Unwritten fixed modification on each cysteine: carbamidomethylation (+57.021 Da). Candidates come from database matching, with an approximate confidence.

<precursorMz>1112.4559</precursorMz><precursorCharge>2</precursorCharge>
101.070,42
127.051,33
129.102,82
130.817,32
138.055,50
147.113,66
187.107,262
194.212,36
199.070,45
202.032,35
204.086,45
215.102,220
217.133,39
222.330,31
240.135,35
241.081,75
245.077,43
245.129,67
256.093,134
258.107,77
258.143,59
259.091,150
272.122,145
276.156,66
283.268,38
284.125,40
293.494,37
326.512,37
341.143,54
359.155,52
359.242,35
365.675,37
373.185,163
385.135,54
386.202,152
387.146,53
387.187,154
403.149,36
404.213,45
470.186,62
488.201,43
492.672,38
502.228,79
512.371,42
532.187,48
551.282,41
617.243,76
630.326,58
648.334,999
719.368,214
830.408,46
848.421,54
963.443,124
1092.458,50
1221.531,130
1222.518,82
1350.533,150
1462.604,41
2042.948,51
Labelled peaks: y1 = 147.113, y2 = 276.156, y3 = 404.213, y4 = 551.282, y5 = 648.334, y6 = 719.368, y7 = 848.421, y8 = 963.443, y10 = 1221.531, b2 = 215.102, b3 = 272.122, b4 = 359.155, b5 = 488.201, b6 = 617.243, y1-H2O = 129.102, y2-H2O = 258.143, y3-H2O = 386.202, y3-NH3 = 387.187, y5-H2O = 630.326, y7-H2O = 830.408, b4-H2O = 341.143, b5-H2O = 470.186, a2 = 187.107, internal-PF-CO = 217.133, internal-EE-H2O = 241.081, internal-ED = 245.077, internal-PF = 245.129, internal-EQ = 258.107, internal-EE = 259.091, internal-PFQ = 373.185, internal-GSEE = 403.149, internal-PFQE = 502.228, imm Q = 101.070
Interpretation: DVGSEEEQEEEDEAPFQEK
Assignment confidence: 99%
Mods: none
Chemical formula: C91H134N22O43
Error: -0.1 ppm
Matched intensity: 75%
Bond coverage: 14 of 18
Protein's organism: Homo sapiens
Precursor neutral mass: 2222.897 Da
Order taken from the database: D1-V2, E7-E9

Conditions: Derived from Homo sapiens. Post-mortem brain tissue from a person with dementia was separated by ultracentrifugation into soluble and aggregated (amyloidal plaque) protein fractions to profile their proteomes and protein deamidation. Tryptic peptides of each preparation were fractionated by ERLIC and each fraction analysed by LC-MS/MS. The sample: run type: fraction series; material: post-mortem brain tissue; clinical group: dementia; fraction: ERLIC fraction 23. MS/MS fragmentation: HCD.